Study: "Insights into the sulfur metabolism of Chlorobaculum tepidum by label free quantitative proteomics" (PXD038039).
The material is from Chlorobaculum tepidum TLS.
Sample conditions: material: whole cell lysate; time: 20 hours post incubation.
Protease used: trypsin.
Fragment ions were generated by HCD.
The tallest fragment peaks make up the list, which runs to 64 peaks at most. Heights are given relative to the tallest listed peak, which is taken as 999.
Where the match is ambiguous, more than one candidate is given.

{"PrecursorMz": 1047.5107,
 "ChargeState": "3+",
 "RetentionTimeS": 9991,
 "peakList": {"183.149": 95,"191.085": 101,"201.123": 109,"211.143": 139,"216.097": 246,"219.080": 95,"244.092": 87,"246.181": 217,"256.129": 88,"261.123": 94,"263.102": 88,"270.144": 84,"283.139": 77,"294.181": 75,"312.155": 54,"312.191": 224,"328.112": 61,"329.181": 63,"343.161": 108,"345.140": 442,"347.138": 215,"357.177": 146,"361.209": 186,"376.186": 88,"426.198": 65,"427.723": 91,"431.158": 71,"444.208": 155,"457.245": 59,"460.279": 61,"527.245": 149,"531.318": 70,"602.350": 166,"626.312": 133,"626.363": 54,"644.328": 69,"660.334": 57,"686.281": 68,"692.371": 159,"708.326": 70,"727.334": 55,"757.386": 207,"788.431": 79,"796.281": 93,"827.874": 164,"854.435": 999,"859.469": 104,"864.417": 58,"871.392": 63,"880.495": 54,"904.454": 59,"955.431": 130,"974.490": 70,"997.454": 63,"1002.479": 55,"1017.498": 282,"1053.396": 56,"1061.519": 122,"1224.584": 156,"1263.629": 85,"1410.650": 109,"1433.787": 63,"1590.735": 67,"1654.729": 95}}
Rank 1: TNEVISIYPITPASPM[+15.9949]GEYSDAWAAVDVK (99%)
PTMs: oxidation on M16
Explained intensity: 49%
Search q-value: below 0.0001
Source protein: Pyruvate flavodoxin/ferrodoxin oxidoreductase (nifJ, Q8KC02)
Protein positions: 21-49
Protein's organism: Chlorobaculum tepidum
Explained peaks: 345.140: b3, 216.097: b2, 312.191: int PIT, 246.181: y2, 361.209: y3, 602.350: y6, 827.874: y15++, 1224.584: y11, 444.208: b4, 357.177: int TPAS, 626.312: b6-H2O, 955.431: y18++, 1061.519: y10, 1410.650: y13, 343.161: int NEV, 859.469: y8, 1654.729: y15, 256.129: int PAS, 270.144: int TPA, 788.431: y7, 294.181: int PIT-H2O, 431.158: int PM[+15.9949]GE, 974.490: y9, 531.318: y5, 644.328: b6, 1590.735: y15-CH4SO, 426.198: b4-H2O, 997.454: y19-NH3++, 871.392: y16++, 460.279: y4, 328.112: b3-NH3
Probably co-isolated: M[+15.9949]AQFDYLINRPLTVQAFVYPPEAGQQK, 3+, precursor 1047.53. Ions: 219.080: b2, 347.138: b3, 660.334: y6, 757.386: y7, 854.435: y8, 1017.498: y9, 1263.629: y11